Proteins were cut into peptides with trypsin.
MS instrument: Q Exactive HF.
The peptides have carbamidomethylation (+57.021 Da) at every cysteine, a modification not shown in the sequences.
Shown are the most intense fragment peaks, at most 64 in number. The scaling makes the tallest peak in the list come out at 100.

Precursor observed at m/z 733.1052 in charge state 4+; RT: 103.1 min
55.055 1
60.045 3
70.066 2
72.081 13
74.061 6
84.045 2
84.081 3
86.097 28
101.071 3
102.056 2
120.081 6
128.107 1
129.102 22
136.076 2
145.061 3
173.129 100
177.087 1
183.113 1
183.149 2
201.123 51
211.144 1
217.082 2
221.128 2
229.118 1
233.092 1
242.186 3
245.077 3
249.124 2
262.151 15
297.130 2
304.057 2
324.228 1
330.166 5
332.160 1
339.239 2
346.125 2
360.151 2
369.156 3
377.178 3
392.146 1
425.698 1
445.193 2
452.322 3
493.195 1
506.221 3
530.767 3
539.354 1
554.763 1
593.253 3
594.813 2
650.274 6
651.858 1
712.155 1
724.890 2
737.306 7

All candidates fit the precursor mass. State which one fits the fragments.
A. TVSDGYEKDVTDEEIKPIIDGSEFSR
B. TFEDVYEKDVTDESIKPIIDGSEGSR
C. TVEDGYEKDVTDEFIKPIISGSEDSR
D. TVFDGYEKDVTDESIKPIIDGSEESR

Choice C, TVEDGYEKDVTDEFIKPIISGSEDSR. b and y ions with a match: 2 for A, 3 for B, 15 for C and 2 for D.

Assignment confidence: 0.99
Peak assignments:
| m/z | ion |
|---|---|
| 262.151 | y2 |
| 377.178 | y3 |
| 506.221 | y4 |
| 593.253 | y5 |
| 297.130 | y5++ |
| 650.274 | y6 |
| 737.306 | y7 |
| 369.156 | y7++ |
| 425.698 | y8++ |
| 530.767 | y10++ |
| 594.813 | y11++ |
| 724.890 | y13++ |
| 201.123 | b2 |
| 330.166 | b3 |
| 445.193 | b4 |
| 360.151 | y3-NH3 |
| 183.113 | b2-H2O |
| 74.061 | a1 |
| 173.129 | a2 |
| 145.061 | int. SG |
| 183.149 | int. PI-CO |
| 211.144 | int. PI |
| 217.082 | int. TD |
| 229.118 | int. VE |
| 242.186 | int. IK |
| 245.077 | int. ED |
| 324.228 | int. PII |
| 339.239 | int. IKP |
| 346.125 | int. TDE |
| 392.146 | int. DEF |
| 452.322 | int. IKPI |
| 493.195 | int. TDEF |
| 60.045 | imm. S |
| 70.066 | imm. P |
| 72.081 | imm. V |
| 84.045 | imm. E-H2O |
| 84.081 | imm. K-NH3 |
| 86.097 | imm. L/I |
| 102.056 | imm. E |
| 120.081 | imm. F |
| 136.076 | imm. Y |